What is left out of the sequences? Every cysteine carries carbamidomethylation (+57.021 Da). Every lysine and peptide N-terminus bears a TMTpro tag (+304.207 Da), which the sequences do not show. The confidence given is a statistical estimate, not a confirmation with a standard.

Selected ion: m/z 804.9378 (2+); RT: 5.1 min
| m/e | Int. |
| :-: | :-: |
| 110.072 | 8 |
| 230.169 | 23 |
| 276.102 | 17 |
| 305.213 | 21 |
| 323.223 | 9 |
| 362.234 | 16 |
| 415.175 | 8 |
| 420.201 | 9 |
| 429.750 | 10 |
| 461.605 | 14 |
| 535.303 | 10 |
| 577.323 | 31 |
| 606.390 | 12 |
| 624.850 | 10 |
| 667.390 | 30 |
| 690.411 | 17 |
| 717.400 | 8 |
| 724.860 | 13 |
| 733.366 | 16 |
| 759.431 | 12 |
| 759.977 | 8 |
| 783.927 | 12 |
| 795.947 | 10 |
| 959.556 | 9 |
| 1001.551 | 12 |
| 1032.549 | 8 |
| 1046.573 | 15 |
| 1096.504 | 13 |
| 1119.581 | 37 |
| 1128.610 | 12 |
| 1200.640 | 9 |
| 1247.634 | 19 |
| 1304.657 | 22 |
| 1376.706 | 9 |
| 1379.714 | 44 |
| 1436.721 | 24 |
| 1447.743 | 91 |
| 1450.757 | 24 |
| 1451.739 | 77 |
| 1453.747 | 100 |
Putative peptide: GQSISVTSIRPC - near certain
Modifications: only the fixed ones; Formula: C61[13C]7H118N18[15N]2O22S; Calculated monoisotopic mass: 1607.8626 Da; Share of listed intensity explained: 31%; Cleavages seen: 6 of 11; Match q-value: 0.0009; Protein's organism: Homo sapiens; Neutral mass: 1607.861 Da; Order not fixed by the main ion series: S5-V6, T7-R10, P11-C12
Annotated peaks:
| m/z | ion |
|---|---|
| 276.102 | y2 |
| 305.213 | cleaved tag |
| 362.234 | b1 |
| 415.175 | y3-NH3 |
| 577.323 | b3 |
| 667.390 | b10++ |
| 690.411 | b4 |
| 733.366 | y6 |
| 759.431 | b5-H2O |
| 795.947 | precursor-H2O++ |
| 959.556 | b7-H2O |
| 1032.549 | y9 |
| 1046.573 | b8-H2O |
| 1119.581 | y10 |
| 1247.634 | y11 |

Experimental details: Organism(s): Homo sapiens. Urea lysis, LysC/trypsin digestion, HLB desalting, TMT labelling with a pooled internal standard per batch, high-pH reversed-phase offline fractionation, nano C18 180-min gradient, data-dependent HCD MS/MS on Orbitrap Astral. The sample: run type: fraction series; material: spinal cord tissue; extract: high-pH reversed-phase peptide fraction; fraction: 87. The sample was digested using trypsin. Measured on Orbitrap Astral (HCD).